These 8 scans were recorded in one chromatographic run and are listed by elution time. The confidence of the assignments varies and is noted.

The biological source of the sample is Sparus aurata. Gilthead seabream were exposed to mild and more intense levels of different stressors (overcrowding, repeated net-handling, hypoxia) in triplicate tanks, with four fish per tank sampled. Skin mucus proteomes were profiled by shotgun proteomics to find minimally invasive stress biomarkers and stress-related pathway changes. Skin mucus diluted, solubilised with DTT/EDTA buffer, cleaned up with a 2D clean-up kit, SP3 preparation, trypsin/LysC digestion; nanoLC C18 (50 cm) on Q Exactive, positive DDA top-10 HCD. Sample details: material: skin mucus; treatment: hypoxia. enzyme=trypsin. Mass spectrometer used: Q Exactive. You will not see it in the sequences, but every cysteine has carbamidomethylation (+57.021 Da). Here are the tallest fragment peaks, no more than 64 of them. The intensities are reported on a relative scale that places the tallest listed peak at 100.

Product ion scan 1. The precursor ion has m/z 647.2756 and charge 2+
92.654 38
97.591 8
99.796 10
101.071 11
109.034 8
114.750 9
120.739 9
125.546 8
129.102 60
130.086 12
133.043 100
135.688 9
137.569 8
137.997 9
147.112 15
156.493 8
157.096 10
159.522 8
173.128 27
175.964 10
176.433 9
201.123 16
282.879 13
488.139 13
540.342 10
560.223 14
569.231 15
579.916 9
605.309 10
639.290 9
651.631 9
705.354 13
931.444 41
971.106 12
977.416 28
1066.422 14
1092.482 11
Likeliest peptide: GVCPDCDITEK
P(correct): 90%
Runners-up: none
Identified fragments: a2 at 129.102; y1-NH3 at 130.086; Imm-C(cam) at 133.043; y1 at 147.112; b2 at 157.096; int(PDCD) at 488.139; y9-H2O++ at 560.223; y9++ at 569.231; y5 at 605.309; y8 at 977.416

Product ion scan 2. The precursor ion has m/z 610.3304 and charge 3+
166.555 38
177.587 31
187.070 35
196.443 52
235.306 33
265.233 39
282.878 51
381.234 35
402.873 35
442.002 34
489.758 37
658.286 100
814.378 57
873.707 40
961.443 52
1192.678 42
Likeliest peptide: RGENSNVGFIQLNRPK
P(correct): 60%
Runners-up: none
Identified fragments: b6 at 658.286; b8 at 814.378; b9 at 961.443

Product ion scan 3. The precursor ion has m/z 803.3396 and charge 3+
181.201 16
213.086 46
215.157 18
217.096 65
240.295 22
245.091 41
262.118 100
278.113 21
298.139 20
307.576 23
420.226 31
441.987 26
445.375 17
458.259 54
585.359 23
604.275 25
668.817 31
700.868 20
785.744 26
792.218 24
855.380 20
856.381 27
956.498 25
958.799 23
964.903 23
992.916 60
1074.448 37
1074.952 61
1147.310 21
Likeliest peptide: FNYGGCSGNDNRFDSPEACIK
P(correct): 60%
Runners-up: none
Identified fragments: b2-NH3 at 245.091; b2 at 262.118; int(YGG) at 278.113; int(PEA) at 298.139; y3 at 420.226; y11++ at 668.817; y15++ at 855.380

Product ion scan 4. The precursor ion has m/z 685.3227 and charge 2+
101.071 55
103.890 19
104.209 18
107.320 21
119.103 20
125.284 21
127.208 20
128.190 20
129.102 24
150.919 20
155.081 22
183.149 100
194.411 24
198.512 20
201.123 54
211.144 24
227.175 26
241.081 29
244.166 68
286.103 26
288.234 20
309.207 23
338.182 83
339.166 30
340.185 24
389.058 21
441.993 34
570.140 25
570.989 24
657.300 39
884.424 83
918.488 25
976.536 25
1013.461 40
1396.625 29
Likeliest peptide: EVQEGGLGFDYR
P(correct): 90%
Runners-up: none
Identified fragments: Imm-Q at 101.071; a2 at 201.123; y2 at 338.182; b3-H2O at 339.166; y5 at 657.300; y8 at 884.424; y9 at 1013.461

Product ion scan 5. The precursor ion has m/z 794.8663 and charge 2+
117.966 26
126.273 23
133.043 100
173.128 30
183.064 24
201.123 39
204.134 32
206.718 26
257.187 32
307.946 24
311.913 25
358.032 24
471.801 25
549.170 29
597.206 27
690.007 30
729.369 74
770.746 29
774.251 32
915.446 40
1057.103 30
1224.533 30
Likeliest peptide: SLCPDTWPNWQGK
P(correct): 90%
Runners-up: none
Identified fragments: Imm-C(cam) at 133.043; a2 at 173.128; b2 at 201.123; y2 at 204.134; y6 at 729.369; y7 at 915.446

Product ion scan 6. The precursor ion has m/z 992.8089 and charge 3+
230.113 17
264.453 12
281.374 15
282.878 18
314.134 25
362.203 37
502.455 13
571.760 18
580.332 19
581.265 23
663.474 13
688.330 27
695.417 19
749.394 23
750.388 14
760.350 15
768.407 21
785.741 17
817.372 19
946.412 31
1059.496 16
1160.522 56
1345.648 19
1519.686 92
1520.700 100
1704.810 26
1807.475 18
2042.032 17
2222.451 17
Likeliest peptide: QTHVTSLYDDIALPDTFLEEYYSQK
P(correct): 90%
Runners-up: none
Identified fragments: b2 at 230.113; int(PDT) at 314.134; y3 at 362.203; b10-H2O++ at 571.760; y5 at 688.330; b7-H2O at 749.394; y12++ at 760.350; y6 at 817.372; y7 at 946.412; y8 at 1059.496; b10 at 1160.522; y12 at 1519.686; y12 13C at 1520.700

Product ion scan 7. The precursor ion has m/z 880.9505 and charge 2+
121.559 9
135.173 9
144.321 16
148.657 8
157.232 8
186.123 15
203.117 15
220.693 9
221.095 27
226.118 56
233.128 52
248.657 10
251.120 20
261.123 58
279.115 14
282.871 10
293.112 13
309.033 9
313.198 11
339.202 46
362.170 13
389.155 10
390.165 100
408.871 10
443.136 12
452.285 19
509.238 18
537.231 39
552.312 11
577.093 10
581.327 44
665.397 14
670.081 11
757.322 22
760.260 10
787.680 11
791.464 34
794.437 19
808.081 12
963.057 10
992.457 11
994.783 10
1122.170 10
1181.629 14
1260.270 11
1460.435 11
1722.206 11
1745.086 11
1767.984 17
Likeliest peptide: NVPQLLEPIPYEFMA
P(correct): 90%
Runners-up: none
Identified fragments: a2 at 186.123; y2 at 221.095; b5 at 552.312; b6 at 665.397; y6 at 757.322; b7 at 794.437

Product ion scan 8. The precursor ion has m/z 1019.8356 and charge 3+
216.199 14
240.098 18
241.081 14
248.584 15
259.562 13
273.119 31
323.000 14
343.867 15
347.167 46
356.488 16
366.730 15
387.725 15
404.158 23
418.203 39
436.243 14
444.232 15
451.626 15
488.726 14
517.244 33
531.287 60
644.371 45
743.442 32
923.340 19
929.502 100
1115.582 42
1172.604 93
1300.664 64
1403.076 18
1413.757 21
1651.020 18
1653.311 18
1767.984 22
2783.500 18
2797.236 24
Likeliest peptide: SANMLAQETAQLEEQLQGWGEVILAGDR
P(correct): 90%
Runners-up: none
Identified fragments: b3 at 273.119; y3 at 347.167; b4 at 404.158; y4 at 418.203; b5 at 517.244; y5 at 531.287; y6 at 644.371; y7 at 743.442; y9 at 929.502; y10 at 1115.582; y11 at 1172.604; y12 at 1300.664; y13 at 1413.757